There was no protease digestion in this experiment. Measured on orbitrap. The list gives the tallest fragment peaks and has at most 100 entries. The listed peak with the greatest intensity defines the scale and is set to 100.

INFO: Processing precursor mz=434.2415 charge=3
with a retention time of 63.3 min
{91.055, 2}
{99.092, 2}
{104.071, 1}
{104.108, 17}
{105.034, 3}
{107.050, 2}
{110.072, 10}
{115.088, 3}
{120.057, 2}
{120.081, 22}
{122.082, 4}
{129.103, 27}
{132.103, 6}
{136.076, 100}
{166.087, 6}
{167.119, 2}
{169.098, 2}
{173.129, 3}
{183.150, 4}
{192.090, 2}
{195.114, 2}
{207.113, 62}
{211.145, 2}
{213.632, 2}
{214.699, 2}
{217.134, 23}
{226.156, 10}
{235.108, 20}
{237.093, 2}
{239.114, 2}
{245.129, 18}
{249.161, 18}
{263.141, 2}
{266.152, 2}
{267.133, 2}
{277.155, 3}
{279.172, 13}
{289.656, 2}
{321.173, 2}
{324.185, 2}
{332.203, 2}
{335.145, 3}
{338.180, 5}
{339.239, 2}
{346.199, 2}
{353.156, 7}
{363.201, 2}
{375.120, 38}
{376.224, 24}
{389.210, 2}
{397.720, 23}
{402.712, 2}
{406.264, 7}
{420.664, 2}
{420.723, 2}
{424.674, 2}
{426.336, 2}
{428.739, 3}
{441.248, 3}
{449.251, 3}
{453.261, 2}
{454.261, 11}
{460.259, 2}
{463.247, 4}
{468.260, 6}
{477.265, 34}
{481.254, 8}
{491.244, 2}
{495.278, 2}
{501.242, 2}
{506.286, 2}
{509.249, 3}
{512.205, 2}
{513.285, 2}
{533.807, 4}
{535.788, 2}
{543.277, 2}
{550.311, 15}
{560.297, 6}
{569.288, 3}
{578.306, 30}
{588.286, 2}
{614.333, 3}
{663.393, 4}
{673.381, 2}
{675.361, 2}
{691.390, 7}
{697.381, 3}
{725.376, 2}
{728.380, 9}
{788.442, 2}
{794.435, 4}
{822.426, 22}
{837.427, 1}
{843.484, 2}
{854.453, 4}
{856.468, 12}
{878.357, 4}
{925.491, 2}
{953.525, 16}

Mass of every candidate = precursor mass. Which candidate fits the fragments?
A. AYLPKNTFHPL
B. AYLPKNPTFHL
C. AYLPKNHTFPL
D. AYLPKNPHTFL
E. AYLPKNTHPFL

Choice E, AYLPKNTHPFL. b and y ions matched to peaks: 12 for A, 9 for B, 12 for C, 10 for D and 15 for E.

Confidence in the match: 99%
Interpreted peaks: imm H 110.072 | imm F 120.081 | y1 132.103 | imm Y 136.076 | internal-LP-CO 183.150 | a2 207.113 | internal-LP 211.145 | internal-PF-CO 217.134 | internal-PK 226.156 | b2 235.108 | internal-TH 239.114 | internal-PF 245.129 | internal-YL-CO 249.161 | internal-YL 277.155 | y2 279.172 | internal-NTH-H2O 335.145 | internal-LPK 339.239 | internal-NTH 353.156 | y3 376.224 | y7 2+ 428.739 | internal-PKNT 441.248 | b8 2+ 463.247 | y8-H2O 2+ 468.260 | y8 2+ 477.265 | internal-KNTH 481.254 | y4 513.285 | y9 2+ 533.807 | internal-PKNTH 578.306 | y5 614.333 | internal-PKNTHP 675.361 | y6 728.380 | b7 788.442 | y7 856.468 | b8 925.491 | y8 953.525